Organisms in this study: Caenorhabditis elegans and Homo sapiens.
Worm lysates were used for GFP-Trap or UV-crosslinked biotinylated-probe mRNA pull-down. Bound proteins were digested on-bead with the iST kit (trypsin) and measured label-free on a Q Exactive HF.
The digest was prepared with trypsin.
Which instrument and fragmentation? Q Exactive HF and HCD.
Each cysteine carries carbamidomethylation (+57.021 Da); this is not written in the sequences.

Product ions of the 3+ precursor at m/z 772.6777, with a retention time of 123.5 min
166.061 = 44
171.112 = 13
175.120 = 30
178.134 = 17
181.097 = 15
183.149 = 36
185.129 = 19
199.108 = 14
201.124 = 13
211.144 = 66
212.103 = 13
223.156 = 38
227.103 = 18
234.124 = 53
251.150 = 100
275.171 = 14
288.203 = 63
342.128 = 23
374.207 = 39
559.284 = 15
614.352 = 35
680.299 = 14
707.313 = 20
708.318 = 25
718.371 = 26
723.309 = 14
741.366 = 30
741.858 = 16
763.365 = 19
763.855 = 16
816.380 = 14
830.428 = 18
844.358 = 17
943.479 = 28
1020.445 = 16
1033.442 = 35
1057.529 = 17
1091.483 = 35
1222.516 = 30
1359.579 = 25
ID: LHPEDFAFHMAECEQADLR
Match confidence: highly likely, 90%
Next best: -
Mods: only the fixed ones; Elemental formula: C100H146N28O32S2; Theoretical neutral mass: 2315.0099 Da; Share of listed intensity explained: 37%; Cleavages seen: 7 of 18; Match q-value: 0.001; Protein: Putative aminopeptidase W07G4.4 (lap-2, Q27245); Position in protein: 431-449; Species: Caenorhabditis elegans; Precursor neutral mass: 2315.011 Da; Residues whose order the peaks leave open: L1-H2, P3-F8, E12-D17
Assigned peaks:
  251.150 b2
  288.203 y2
  223.156 a2
  1091.483 y9
  1033.442 y17++
  175.120 y1
  1222.516 y10
  1359.579 y11
  342.128 int(PED)
  1020.445 y8
  680.299 y11++